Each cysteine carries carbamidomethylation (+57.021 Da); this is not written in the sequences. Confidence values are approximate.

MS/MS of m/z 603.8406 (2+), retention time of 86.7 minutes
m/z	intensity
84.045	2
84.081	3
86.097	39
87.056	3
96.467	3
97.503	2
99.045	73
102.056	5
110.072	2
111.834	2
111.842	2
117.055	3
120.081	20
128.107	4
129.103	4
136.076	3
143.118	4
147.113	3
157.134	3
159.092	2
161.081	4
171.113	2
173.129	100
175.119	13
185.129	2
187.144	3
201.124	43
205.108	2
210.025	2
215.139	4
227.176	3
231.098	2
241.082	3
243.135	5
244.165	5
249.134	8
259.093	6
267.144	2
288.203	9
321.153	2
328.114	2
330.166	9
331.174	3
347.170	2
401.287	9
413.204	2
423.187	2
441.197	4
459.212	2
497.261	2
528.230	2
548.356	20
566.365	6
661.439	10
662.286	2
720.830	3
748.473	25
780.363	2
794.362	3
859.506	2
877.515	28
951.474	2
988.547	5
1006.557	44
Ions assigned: 84.05 = imm. E-H2O, 86.10 = imm. L/I, 102.06 = imm. E, 120.08 = imm. F, 173.13 = a_2+, 175.12 = y_1+, 201.12 = b_2+, 215.14 = internal LE-CO, 227.18 = internal LI, 231.10 = internal EE-CO, 241.08 = internal EE-H2O, 243.14 = internal LE, 259.09 = internal EE, 288.20 = y_2+, 330.17 = b_3+, 401.29 = y_3+, 441.20 = b_4-H2O+, 459.21 = b_4+, 528.23 = b_5-H2O+, 548.36 = y_4+, 661.44 = y_5+, 748.47 = y_6+, 859.51 = y_7-H2O+, 877.52 = y_7+, 988.55 = y_8-H2O+, 1006.56 = y_8+
Assignment: SLEESLFLIR - 0.99
Mods: none; Precursor error: +0.9 ppm; Intensity explained: 70%; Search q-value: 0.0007; Observed mass: 1205.667 Da

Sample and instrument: The study covers Caenorhabditis briggsae and Pristionchus pacificus. Sample details: material: whole animals (gravid adults); genotype: wild type; treatment: IgG control (rabbit IgG); time: adult; extract: immunoprecipitation. The proteins had been digested by trypsin. For these measurements the instrument was Q Exactive Plus and fragmentation was done by HCD.